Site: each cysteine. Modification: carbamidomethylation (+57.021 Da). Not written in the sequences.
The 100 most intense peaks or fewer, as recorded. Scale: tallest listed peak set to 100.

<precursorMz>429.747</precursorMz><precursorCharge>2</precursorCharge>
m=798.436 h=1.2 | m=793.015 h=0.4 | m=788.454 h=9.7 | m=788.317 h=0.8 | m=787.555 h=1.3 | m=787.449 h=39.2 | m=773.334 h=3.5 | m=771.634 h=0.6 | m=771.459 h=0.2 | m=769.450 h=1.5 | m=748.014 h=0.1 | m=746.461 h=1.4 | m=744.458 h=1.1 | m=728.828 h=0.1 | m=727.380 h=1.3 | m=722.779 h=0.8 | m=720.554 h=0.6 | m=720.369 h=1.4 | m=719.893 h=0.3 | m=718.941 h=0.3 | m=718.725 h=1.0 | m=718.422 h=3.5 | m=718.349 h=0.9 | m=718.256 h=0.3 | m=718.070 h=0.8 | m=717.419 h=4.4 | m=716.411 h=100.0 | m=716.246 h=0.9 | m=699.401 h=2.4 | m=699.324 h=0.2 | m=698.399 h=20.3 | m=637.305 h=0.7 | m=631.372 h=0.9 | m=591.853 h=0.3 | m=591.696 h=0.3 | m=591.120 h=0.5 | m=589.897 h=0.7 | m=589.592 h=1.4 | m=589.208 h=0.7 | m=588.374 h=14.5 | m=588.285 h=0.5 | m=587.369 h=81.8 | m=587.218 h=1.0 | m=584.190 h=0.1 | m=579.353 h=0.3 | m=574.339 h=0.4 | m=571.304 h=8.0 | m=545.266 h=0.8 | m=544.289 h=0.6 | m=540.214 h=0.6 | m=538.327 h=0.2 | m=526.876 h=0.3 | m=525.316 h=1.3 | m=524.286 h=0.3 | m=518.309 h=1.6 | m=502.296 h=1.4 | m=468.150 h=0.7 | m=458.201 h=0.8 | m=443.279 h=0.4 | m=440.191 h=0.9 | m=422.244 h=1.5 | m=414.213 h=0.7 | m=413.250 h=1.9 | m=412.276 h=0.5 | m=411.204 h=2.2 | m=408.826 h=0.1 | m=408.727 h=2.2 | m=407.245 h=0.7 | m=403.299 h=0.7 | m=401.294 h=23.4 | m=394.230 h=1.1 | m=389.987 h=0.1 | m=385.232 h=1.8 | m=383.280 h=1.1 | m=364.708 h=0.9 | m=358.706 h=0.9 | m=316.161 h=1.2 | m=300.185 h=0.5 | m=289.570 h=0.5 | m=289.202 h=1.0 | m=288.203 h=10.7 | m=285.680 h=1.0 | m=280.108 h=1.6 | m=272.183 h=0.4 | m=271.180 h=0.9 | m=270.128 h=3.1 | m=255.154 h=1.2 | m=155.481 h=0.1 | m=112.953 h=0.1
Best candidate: AAEWILR
Confidence: 99%
Mods: none | Formula: C40H63N11O10 | Explained intensity: 82% | Residues the ladder does not order: L6-R7
Peak identities: 288.203 -> y2, 401.294 -> y3, 587.369 -> y4, 716.411 -> y5, 358.706 -> y5++, 787.449 -> y6, 394.230 -> y6++, 458.201 -> b4, 271.180 -> y2-NH3, 383.280 -> y3-H2O, 285.680 -> y4-NH3++, 698.399 -> y5-H2O, 769.450 -> y6-H2O, 440.191 -> b4-H2O, 272.183 -> y2-NH3 13C, 588.374 -> y4 13C, 699.401 -> y5-H2O 13C, 717.419 -> y5 13C, 788.454 -> y6 13C

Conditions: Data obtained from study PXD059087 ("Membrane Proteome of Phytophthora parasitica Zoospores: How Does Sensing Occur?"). Species sampled: Phytophthora nicotianae. Experimental condition: material: zoospore flagella membrane fraction; time: zoospore stage; medium: V8 liquid medium, then 2% water agar for 7 days, zoospores released in water; extract: membrane-enriched (Mem-PER), SDS-PAGE gel band in-gel tryptic digest. For digestion, trypsin was used. Acquisition was done on timsTOF Pro.